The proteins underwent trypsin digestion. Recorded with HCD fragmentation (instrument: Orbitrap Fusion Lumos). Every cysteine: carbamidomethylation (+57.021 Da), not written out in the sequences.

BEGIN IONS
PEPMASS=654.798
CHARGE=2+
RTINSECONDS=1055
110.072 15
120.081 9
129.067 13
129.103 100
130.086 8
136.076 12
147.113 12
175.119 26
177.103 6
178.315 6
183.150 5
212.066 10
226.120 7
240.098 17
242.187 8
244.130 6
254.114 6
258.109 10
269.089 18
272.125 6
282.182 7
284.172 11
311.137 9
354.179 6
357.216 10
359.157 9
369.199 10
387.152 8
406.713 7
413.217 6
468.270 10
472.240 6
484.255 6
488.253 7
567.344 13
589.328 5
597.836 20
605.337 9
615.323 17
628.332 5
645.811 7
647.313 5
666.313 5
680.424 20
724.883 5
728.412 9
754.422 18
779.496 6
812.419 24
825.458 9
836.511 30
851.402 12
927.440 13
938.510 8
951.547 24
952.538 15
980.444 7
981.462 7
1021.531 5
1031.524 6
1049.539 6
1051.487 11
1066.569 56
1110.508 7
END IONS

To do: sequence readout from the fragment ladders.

The precursor appears at m/z 654.798 with charge 2+; its neutral mass is 1307.581 Da.

The y ions, taken from the C-terminus, build up from water plus a proton (19.018):
y1 147.113: +128.095 = K
y2 284.172: +137.059 = H
y3 413.217: +129.045 = E
y4 484.255: +71.038 = A
y5 647.313: +163.058 = Y
y7 851.402: +204.089 = possibly F + G (order not shown)
y8 980.444: +129.042 = E
y9 1051.487: +71.043 = A
Final y -> MH+: 257.10 = possibly A + W, or C(+57.02) + P, or E + Q (order not shown)

These singly charged ions give only part of the sequence: [257.10]AE[204.089]YAEHK.

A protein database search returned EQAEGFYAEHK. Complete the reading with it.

EQ weighs 257.101, for the gap of 257.10.
GF weighs 204.090, for the gap of 204.089.
The whole peptide comes to 1307.578 Da, against 1307.581 measured.

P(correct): 0.99
Annotated peaks: [(110.072, "immonium H"), (120.081, "immonium F"), (129.103, "y1-H2O"), (130.086, "y1-NH3"), (136.076, "immonium Y"), (147.113, "y1"), (240.098, "b2-H2O"), (258.109, "b2"), (284.172, "y2"), (311.137, "b3-H2O"), (413.217, "y3"), (484.255, "y4"), (647.313, "y5"), (851.402, "y7"), (980.444, "y8"), (1051.487, "y9")]